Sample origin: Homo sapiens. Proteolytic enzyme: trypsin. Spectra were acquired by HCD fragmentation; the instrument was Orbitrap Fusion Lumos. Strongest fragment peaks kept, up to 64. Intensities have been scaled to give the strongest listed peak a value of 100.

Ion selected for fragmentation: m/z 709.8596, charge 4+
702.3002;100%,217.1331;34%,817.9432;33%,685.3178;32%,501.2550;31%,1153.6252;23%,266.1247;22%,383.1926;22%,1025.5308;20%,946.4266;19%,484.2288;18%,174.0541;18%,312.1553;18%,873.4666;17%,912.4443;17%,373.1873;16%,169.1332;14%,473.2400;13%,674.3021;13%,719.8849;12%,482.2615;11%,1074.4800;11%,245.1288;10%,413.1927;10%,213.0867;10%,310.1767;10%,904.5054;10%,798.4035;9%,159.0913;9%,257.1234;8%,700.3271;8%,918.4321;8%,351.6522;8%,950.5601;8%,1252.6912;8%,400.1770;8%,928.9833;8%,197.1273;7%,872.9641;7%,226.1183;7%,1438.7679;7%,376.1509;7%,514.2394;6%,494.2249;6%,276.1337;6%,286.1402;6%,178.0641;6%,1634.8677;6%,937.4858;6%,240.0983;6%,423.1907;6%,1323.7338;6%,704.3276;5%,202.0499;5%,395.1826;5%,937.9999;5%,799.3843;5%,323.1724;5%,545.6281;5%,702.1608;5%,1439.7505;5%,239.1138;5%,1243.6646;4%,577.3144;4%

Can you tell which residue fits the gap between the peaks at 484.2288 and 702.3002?
Taking the difference yields 218.0714, in agreement with tryptophan (W) with dioxidation, residue mass 218.0691.

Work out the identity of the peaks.
310.1767 (y2 +YK); 473.2400 (y3 +Y); 685.3178 (y5 +PD); 798.4035 (y6 +L); 912.4443 (y7 +N); 1025.5308 (y8 +L); 1153.6252 (y9 +K); 577.3144 (y9++); 1252.6912 (y10 +V); 1323.7338 (y11 +A); 1438.7679 (y12 +D); 719.8849 (y12++); 1634.8677 (y14 +PV); 817.9432 (y14++); 545.6281 (y14+++); 266.1247 (b2 +HQ); 413.1927 (b3 +F); 484.2288 (b4 +A); 702.3002 (b5 +W[+31.9898]); 351.6522 (b5++); 400.1770 (b6++ +P); 946.4266 (b7 +F); 1074.4800 (b8 +Q); 872.9641 (y15-H2O++); 873.4666 (y15-NH3++); 937.4858 (y16-NH3++); 395.1826 (b3-H2O); 674.3021 (a5); 918.4321 (a7); 169.1332 (int(PV-CO)); 197.1273 (int(PV)); 213.0867 (int(PD)); 217.1331 (int(PF-CO)); 226.1183 (int(QP)); 245.1288 (int(PF)); 257.1234 (int(QQ)); 276.1337 (int(QF)); 286.1402 (int(VDA)); 312.1553 (int(PVD)); 373.1873 (int(PFQ)); 376.1509 (int(PDY)); 383.1926 (int(PVDA)); 482.2615 (int(PVDAV)); 159.0913 (immonium W)

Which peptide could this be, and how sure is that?
HQFAW[+31.9898]PFQQPVDAVKLNLPDYYK, 0.90

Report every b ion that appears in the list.
b2, b3, b4, b5, b6, b7 and b8.

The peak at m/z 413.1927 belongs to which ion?
m/z 413.1927 is labelled b3, which refers to the first 3 residues (HQF), charge 1+.